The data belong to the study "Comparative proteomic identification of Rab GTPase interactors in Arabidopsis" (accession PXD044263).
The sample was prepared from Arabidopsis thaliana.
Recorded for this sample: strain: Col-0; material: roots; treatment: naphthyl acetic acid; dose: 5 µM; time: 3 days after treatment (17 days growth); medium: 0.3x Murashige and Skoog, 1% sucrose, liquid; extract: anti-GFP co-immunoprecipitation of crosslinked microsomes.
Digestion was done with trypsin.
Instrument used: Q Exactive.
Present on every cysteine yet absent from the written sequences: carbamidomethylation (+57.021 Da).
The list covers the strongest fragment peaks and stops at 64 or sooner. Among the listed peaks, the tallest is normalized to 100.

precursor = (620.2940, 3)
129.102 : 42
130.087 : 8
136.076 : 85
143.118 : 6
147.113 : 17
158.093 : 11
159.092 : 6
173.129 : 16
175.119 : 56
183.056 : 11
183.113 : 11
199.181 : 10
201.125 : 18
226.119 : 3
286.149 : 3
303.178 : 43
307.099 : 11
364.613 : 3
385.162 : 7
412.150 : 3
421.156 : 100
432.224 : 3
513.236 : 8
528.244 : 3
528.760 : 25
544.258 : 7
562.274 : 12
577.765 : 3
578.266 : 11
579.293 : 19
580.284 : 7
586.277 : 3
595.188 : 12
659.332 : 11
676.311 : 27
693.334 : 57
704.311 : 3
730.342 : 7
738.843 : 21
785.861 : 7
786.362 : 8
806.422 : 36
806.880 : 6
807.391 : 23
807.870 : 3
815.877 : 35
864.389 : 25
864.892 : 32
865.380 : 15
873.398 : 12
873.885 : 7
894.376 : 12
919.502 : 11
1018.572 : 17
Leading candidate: IDGPAAYDVLINFEQR with a calcium ion in place of two protons (+37.947 Da); the site is not settled 90%
Precursor neutral mass: 1857.860 Da
Explained peaks:
129.102 : 42 ?
130.087 : 8 ?
136.076 : 85 Imm-Y
143.118 : 6 ?
147.113 : 17 ?
158.093 : 11 y_1-NH3
159.092 : 6 ?
173.129 : 16 ?
175.119 : 56 y_1
183.056 : 11 ?
183.113 : 11 ?
199.181 : 10 ?
201.125 : 18 a_2
226.119 : 3 internal-GPA
286.149 : 3 y_2-NH3
303.178 : 43 y_2
307.099 : 11 ?
364.613 : 3 ?
385.162 : 7 ?
412.150 : 3 ?
421.156 : 100 ?
432.224 : 3 y_3
513.236 : 8 ?
528.244 : 3 ?
528.760 : 25 ?
544.258 : 7 y_14 3+
562.274 : 12 ?
577.765 : 3 y_9-NH3 2+
578.266 : 11 ?
579.293 : 19 y_4
580.284 : 7 ?
586.277 : 3 y_9 2+
595.188 : 12 ?
659.332 : 11 ?
676.311 : 27 y_5-NH3
693.334 : 57 y_5
704.311 : 3 ?
730.342 : 7 y_12-NH3 2+
738.843 : 21 y_12 2+
785.861 : 7 ?
786.362 : 8 ?
806.422 : 36 y_6
806.880 : 6 y_14-H2O 2+
807.391 : 23 ?
807.870 : 3 ?
815.877 : 35 y_14 2+
864.389 : 25 y_15-H2O 2+
864.892 : 32 y_15-NH3 2+
865.380 : 15 ?
873.398 : 12 y_15 2+
873.885 : 7 ?
894.376 : 12 ?
919.502 : 11 y_7
1018.572 : 17 y_8